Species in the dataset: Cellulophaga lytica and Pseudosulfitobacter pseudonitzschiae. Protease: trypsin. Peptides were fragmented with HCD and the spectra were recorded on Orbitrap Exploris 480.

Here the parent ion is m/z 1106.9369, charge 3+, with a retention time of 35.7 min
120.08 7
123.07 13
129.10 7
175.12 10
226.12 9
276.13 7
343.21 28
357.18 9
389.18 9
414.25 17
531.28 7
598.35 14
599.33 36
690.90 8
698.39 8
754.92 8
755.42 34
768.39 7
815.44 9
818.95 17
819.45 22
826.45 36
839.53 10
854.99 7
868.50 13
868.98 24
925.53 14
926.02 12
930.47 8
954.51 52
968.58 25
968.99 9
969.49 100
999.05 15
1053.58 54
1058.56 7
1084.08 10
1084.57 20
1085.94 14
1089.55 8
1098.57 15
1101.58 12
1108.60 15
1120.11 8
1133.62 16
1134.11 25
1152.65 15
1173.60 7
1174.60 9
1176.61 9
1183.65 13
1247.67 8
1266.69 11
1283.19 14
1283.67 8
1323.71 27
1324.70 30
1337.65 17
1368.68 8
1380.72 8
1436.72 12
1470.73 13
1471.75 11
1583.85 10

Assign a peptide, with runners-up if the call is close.
GALDKIKLEPSQVQEVLM(ox)GNVVQAGVGQAPAR
Confidence: firm, 99%

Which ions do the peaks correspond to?
1053.58 [y11]; 954.51 [y10]; 826.45 [y9]; 599.33 [y6]; 755.42 [y8]; 343.21 [y3]; 1323.71 [y14]; 968.58 [b9]; 1134.11 [b21^2+ isotope]; 819.45 [b15^2+ isotope]; 1084.57 [b20^2+ isotope]; 414.25 [y4]; 818.95 [b15^2+]; 1133.62 [b21^2+]; 1152.65 [b11]; 598.35 [b6]; 1470.73 [y15]; 868.50 [b16^2+]; 1266.69 [y13]; 175.12 [y1]; 1583.85 [y16]; 1084.08 [b20^2+]; 839.53 [b8]; 357.18 [b4]; 698.39 [y7]; 1380.72 [b27-NH3^2+]

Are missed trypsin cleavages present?
The number of missed sites is 2: after K5 and K7.

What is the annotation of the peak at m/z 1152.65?
m/z 1152.65, ion b11, the first 11 residues (GALDKIKLEPS), charge 1+.